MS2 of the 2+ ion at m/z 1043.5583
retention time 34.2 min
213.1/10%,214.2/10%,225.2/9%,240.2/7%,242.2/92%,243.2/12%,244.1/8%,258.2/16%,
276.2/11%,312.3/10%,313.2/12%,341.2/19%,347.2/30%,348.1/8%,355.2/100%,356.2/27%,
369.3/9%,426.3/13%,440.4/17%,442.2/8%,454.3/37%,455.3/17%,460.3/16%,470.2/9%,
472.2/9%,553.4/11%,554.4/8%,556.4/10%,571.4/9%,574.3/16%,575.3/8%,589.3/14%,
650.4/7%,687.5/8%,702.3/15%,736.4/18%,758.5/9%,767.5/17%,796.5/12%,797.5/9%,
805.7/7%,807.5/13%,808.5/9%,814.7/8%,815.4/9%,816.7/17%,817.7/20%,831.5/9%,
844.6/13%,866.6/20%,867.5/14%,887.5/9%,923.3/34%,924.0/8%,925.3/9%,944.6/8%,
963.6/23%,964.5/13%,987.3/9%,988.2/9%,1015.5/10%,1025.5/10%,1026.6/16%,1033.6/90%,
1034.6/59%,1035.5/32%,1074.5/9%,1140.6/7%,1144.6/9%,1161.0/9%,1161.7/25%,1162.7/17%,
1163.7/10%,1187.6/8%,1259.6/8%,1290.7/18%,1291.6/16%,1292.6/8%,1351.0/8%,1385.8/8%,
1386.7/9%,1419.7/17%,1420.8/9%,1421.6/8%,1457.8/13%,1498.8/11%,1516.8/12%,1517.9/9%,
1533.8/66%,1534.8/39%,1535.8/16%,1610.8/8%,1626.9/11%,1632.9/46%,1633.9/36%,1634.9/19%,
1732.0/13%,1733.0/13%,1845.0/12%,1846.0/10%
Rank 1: IQLVVNEEKPEAFEIAEK (99%)
Theoretical neutral mass: 2085.0994 Da
Error: +1.3 ppm
Bonds covered: 15 of 17
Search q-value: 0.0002
Measured neutral mass: 2085.102 Da
Residues the ladder does not order: P10-E11, E17-K18
Peak assignments:
276.2	y2
347.2	y3
460.3	y4
589.3	y5
736.4	y6
807.5	y7
1033.6	y9
1161.7	y10
1290.7	y11
1419.7	y12
1533.8	y13
767.5	y13^2
1632.9	y14
1732.0	y15
866.6	y15^2
1845.0	y16
923.3	y16^2
987.3	y17^2
242.2	b2
355.2	b3
454.3	b4
553.4	b5
796.5	b7
1626.9	b14
258.2	y2-18
442.2	y4-18
571.4	y5-18
1015.5	y9-18
1144.6	y10-17
225.2	b2-17
650.4	b6-17
214.2	a2
426.3	a4
356.2	b3+i
1162.7	y10+i
1291.6	y11+i
1420.8	y12+i
1534.8	y13+i
1633.9	y14+i
1733.0	y15+i
1846.0	y16+i

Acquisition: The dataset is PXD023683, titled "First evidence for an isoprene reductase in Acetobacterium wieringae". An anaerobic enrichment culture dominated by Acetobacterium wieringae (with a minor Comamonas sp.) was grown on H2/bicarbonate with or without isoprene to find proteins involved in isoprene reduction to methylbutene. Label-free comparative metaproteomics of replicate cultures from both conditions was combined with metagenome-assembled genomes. Pooled cell aggregates bead-beaten, 30 kDa filter washed, FASP with DTT/iodoacetamide and trypsin; nanoLC C18 30 min gradient, Orbitrap Fusion Lumos positive ESI data-dependent acquisition, label-free. Experimental condition: organism: enrichment culture (Acetobacterium wieringae and Comamonas sp.); material: cells; medium: H2/bicarbonate minimal medium; treatment: no isoprene; time: 10 days. For digestion, trypsin was used. The instrument was Orbitrap Fusion Lumos, and the fragmentation method was HCD. Fragment tolerance: 0.5 m/z.